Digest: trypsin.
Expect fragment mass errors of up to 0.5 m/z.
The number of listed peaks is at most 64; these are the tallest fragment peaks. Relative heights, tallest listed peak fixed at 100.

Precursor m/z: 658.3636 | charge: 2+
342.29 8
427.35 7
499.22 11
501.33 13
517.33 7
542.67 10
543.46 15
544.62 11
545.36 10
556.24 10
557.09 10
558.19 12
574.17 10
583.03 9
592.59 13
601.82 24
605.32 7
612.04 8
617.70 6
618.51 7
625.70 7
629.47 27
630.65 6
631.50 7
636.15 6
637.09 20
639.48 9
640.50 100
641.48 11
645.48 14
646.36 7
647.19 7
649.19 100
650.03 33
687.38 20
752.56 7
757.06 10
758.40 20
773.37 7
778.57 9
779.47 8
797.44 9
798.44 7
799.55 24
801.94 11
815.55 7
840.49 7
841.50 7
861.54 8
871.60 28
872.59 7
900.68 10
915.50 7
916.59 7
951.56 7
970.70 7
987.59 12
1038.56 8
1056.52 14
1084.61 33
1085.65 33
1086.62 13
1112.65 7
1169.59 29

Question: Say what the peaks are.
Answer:
501.33  y4
629.47  y5 +Q
799.55  y7 +GI
900.68  y8 +T
987.59  y9 +S
601.82  y11(2+) +SQ
517.33  b5
574.17  b6 +G
687.38  b7 +I
1056.52  b10 +QQL
1169.59  b11 +L
499.22  b5-H2O
556.24  b6-H2O
797.44  b8-H2O
1038.56  b10-H2O
915.50  a9
649.19  parent-H2O(2+)
630.65  y5+i

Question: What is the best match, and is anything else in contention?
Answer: [Acetyl]-ASQSTGIQQLLK (99%)